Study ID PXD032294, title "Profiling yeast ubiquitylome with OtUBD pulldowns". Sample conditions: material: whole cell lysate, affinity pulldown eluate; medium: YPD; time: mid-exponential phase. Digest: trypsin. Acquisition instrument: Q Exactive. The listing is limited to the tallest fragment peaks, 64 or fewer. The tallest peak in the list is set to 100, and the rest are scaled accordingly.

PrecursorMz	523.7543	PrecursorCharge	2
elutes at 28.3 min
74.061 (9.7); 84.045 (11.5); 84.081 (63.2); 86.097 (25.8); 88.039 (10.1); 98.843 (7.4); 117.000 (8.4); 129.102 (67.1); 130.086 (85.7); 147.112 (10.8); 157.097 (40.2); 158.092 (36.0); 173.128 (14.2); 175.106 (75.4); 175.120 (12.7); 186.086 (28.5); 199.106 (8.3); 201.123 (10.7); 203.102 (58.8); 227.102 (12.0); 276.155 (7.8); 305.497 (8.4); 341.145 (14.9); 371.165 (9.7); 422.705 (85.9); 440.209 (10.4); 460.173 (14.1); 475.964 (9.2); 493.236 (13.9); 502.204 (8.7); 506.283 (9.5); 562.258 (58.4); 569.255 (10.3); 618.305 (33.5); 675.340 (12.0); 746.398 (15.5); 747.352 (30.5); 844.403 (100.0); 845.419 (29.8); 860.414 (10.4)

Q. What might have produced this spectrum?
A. TTPENVEEK (confident, 99%)

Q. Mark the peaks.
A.
844.403 y7+
422.705 y7++
130.086 y1-NH3+
175.106 a2+
129.102 y1-H2O+
84.081 Imm-K-NH3
203.102 b2+
618.305 y5+
747.352 y6+
341.145 PEN internal
227.102 PE internal
84.045 Imm-E-H2O
147.112 y1+
569.255 PENVE internal
74.061 a1+
199.106 TP internal
276.155 y2+